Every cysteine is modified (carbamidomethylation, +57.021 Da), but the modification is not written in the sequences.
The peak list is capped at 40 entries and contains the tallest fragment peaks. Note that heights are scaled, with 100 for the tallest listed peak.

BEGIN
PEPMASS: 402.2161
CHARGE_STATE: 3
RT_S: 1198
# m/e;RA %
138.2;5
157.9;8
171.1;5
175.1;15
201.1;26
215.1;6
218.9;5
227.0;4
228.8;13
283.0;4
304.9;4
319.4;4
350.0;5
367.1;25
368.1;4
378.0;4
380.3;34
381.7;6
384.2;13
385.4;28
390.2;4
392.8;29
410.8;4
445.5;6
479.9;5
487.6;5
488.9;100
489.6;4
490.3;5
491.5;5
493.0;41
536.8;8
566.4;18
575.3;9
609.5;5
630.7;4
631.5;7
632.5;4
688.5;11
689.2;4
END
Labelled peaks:
445.5,y4
304.9,y5++ +Y
410.8,y7++ +PD
488.9,y8++ +R
385.4,b3 +DIR
380.3,b6++ +PDY
201.1,a2
Best candidate: DIRPDYANLK, 0.20; EEWKGVTISR, 0.05
Neutral mass: 1203.626 Da

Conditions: The study covers Acetobacterium wieringae and Anaerotignum neopropionicum DSM 3847. Sample conditions: strain: Acetobacterium wieringae strain JM + Anaerotignum neopropionicum DSM 3847; material: cell pellet; treatment: carbon monoxide with 20 mM acetate; medium: basal medium with 1 mM formate, 0.1 g/L yeast extract, 20 mM acetate, CO/N2/CO2 (50:30:20) headspace; time: day 4; extract: SDS lysate, in-gel trypsin digest; fraction: gel slice 1. The peptides result from digestion with trypsin. Spectra were acquired by CID fragmentation; the instrument was LTQ Orbitrap. Low-resolution MS/MS; allow 0.5 m/z on fragment masses.